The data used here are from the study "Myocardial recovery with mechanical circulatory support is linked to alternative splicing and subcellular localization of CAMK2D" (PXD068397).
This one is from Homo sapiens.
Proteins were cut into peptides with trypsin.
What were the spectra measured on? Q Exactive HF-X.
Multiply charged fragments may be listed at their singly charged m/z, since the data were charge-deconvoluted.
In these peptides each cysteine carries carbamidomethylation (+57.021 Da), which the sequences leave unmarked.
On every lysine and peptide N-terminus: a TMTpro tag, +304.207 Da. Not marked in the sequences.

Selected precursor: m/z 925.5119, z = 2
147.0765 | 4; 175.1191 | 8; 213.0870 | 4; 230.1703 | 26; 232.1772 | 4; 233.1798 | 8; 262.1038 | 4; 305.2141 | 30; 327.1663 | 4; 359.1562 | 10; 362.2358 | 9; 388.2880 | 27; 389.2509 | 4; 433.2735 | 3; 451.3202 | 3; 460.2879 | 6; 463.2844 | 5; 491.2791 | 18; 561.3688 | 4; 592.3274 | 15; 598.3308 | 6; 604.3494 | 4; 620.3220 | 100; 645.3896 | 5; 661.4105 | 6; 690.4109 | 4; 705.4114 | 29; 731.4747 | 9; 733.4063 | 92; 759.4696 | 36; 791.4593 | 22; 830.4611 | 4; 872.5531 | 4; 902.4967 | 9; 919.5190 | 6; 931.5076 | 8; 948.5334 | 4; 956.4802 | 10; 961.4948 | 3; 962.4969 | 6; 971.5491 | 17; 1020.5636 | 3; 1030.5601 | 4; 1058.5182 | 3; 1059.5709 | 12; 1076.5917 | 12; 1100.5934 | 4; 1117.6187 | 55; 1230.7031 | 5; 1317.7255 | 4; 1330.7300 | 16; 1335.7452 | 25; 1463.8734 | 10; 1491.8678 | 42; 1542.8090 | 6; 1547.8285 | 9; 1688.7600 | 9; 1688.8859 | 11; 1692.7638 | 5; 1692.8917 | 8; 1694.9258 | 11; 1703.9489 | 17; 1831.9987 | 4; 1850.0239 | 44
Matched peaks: 620.32 b3, 733.41 b4, 1117.62 y7, 1850.02 precursor, 1491.87 b8, 759.47 PTQK internal, 305.21 whole tag, 705.41 a4, 791.46 y4, 491.28 b2, 1703.95 b10, 971.55 PTQKPD internal, 592.33 a3, 1059.57 b7, 359.16 y3, 1463.87 a8, 362.24 b1, 902.50 y5-NH3, 931.51 b6, 919.52 y5, 645.39 KPD internal, 463.28 a2, 1230.70 y8, 830.46 b5, 147.08 y1, 1100.59 y7-NH3, 561.37 QK internal, 213.09 PD internal, 327.17 PTQ internal, 262.10 y2, 1020.56 y6
Top candidate: GEEIPTQKPDQ
Estimated probability: 99%
Lower-ranked matches: none close
PTMs: only the fixed ones; Calculated mass: 1849.0078 Da; Precursor error: +0.8 ppm; Share of listed intensity explained: 69%; Bond coverage: 10 of 10; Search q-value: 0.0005; Neutral mass: 1849.009 Da